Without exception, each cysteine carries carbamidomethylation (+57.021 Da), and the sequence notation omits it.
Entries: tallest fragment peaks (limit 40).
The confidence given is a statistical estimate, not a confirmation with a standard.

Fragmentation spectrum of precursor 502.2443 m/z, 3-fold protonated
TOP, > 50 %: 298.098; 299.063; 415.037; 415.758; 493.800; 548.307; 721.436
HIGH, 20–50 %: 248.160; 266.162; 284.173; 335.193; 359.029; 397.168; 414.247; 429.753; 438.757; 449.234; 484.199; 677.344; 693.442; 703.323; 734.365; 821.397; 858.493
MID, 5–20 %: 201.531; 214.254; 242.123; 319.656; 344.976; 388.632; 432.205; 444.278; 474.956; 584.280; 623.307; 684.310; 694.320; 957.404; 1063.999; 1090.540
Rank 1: VCHSK[+72.0211]SGEVNSTK
Confidence: 90%
Other contenders: none close
PTMs: lactylation on K5 | Elemental formula: C60H101N19O24S | Monoisotopic mass: 1503.6988 Da | Error: +8.2 ppm | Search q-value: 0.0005 | Protein match: Protein SCAF11 (SCAF11, Q99590) | Protein positions: 1416-1428 | Taxon: Homo sapiens
Ions assigned:
y2: 248.16
y3: 335.19
b3: 397.17
y4-NH3: 432.21
y4: 449.23
b4: 484.20
y5: 548.31
y11++: 623.31
y6: 677.34
b5: 684.31
y12-H2O++: 694.32
y12++: 703.32
y7: 734.37
y8: 821.40
b8: 957.40
y10-H2O: 1090.54

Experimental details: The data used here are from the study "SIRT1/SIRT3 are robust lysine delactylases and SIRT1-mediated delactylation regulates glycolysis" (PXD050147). Species of origin: Homo sapiens. Sample details: strain: HepG2; material: cells; health: hepatoblastoma; genotype: wild type; extract: lysine lactylation peptide enrichment (pan anti-Kla). The peptides result from digestion with trypsin. The mass spectrometer used was Q Exactive HF, with HCD as the fragmentation method.